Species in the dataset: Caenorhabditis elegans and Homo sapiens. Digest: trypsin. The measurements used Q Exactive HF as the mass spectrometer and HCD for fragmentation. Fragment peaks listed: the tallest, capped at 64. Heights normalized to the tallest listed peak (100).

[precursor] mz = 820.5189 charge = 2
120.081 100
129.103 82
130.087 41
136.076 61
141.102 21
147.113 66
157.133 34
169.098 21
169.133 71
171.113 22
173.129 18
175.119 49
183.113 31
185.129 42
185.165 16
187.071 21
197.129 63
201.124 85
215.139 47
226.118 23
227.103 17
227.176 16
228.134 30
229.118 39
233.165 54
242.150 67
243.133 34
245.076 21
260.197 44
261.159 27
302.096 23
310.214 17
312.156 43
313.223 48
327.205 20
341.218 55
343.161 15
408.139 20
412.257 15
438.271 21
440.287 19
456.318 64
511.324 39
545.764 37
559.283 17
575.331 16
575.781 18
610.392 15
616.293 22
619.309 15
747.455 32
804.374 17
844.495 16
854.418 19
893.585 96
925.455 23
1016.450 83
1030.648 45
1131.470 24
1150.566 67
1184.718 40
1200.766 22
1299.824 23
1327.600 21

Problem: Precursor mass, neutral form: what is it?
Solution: 1639.023 Da, the result of (m/z minus 1.00728) times 2.

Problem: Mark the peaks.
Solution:
| m/z | ion |
|---|---|
| 147.113 | y1+ +K |
| 260.197 | y2+ +I |
| 456.318 | y4+ +PV |
| 893.585 | y8+ |
| 1030.648 | y9+ +H |
| 1299.824 | y12+ +VAV |
| 185.129 | b2+ +AL |
| 242.150 | b3+ +G |
| 341.218 | b4+ +V |
| 440.287 | b5+ +V |
| 511.324 | b6+ +A |
| 610.392 | b7+ +V |
| 747.455 | b8+ +H |
| 1184.718 | b12+ |
| 129.103 | y1-H2O+ |
| 130.087 | y1-NH3+ |
| 157.133 | a2+ |
| 313.223 | a4+ |
| 310.214 | int. PVL |
| 327.205 | int. GVVA |
| 438.271 | int. PVLQ |

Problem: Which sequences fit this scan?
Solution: {"ALGVVAVHPVLQPVIK": "99%"}

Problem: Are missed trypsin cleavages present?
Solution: Missed cleavages: none.